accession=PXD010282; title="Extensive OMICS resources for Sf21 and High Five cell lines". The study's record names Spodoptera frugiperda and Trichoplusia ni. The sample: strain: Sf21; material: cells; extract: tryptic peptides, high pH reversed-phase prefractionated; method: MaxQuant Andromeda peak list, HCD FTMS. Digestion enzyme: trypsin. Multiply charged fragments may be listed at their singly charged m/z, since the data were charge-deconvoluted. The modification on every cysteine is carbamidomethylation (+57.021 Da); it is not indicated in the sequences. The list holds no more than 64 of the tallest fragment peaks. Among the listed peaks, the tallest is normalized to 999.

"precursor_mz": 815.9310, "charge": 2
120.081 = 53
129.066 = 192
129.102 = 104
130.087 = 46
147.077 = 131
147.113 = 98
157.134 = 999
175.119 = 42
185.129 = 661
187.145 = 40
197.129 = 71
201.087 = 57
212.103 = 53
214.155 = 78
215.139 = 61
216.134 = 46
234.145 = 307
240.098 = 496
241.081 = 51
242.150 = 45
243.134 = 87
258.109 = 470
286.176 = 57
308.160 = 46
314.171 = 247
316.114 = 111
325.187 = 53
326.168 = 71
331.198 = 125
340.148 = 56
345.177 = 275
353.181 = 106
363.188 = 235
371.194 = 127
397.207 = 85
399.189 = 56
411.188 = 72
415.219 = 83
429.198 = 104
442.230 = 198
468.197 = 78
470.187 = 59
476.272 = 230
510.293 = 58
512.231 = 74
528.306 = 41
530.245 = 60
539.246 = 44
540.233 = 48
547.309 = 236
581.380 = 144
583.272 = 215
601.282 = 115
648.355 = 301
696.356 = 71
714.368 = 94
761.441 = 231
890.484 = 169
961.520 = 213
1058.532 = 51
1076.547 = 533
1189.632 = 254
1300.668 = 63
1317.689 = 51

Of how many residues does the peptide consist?
15 residues.

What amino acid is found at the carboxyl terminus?
K = lysine.

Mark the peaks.
y1 +K (147.113) | y2 +S (234.145) | y3 +E (363.188) | y4 +I (476.272) | y5 +A (547.309) | y6 +T (648.355) | y7 +L (761.441) | y8 +E (890.484) | y9 +A (961.520) | y10 +D (1076.547) | y11 +I (1189.632) | y12 +Q (1317.689) | b2 +AI (185.129) | b3 +E (314.171) | b4 +Q (442.230) | y1-H2O (129.102) | y1-NH3 (130.087) | y2-H2O (216.134) | y3-H2O (345.177) | y10-H2O (1058.532) | y12-NH3 (1300.668) | a2 (157.134) | a3 (286.176) | internal LT-CO (187.145) | internal LT-H2O (197.129) | internal AE (201.087) | internal QI-CO (214.155) | internal LT (215.139) | internal EQ-H2O (240.098) | internal QI (242.150) | internal IE (243.134) | internal EQ (258.109) | internal DAE (316.114) | internal IEQ-H2O (353.181) | internal IEQ (371.194) | internal AELT (415.219) | internal IDAE (429.198)

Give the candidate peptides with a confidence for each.
AIEQIDAELTAIESK [0.99]

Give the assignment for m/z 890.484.
At m/z 890.484 the ion is y8, which denotes the last 8 residues (ELTAIESK), charge 1+.

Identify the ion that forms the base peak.
m/z 157.134, ion a2, the first 2 residues (AI), charge 1+, minus CO.